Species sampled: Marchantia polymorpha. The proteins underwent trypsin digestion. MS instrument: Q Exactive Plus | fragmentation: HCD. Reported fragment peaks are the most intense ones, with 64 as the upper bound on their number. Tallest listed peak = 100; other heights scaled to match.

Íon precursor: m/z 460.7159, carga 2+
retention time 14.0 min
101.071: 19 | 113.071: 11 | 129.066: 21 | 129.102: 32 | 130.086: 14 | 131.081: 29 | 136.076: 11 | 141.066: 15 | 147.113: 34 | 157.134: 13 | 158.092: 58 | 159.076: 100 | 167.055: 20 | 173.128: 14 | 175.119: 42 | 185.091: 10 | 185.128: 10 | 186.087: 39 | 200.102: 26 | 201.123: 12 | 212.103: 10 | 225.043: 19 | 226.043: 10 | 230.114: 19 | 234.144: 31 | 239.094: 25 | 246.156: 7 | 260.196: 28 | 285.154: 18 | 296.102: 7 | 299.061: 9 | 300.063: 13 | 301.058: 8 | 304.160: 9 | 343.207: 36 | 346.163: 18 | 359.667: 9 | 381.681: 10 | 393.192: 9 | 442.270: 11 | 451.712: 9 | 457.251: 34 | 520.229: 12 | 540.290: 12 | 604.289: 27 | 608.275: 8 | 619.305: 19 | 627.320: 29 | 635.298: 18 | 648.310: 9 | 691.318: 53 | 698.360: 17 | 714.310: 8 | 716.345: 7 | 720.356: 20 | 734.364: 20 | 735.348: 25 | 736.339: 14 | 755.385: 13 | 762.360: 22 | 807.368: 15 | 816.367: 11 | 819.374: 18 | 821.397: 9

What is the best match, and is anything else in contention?
TGASM[+15.9949]NPAR
Est. probability: 99%

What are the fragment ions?
GA-CO internal at 101.071; GA internal at 129.066; a(2) at 131.081; b(2)-H2O at 141.066; y(1)-NH3 at 158.092; b(2) at 159.076; y(1) at 175.119; b(3)-H2O at 212.103; b(3) at 230.114; y(2) at 246.156; y(3) at 343.207; y(6) 2+ at 346.163; y(7) 2+ at 381.681; parent-H2O 2+ at 451.712; y(4) at 457.251; y(5)-CH4SO at 540.290; y(5) at 604.289; y(6)-CH4SO at 627.320; y(6) at 691.318; y(7)-CH4SO at 698.360; y(7) at 762.360; y(8) at 819.374

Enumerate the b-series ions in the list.
b2 and b3.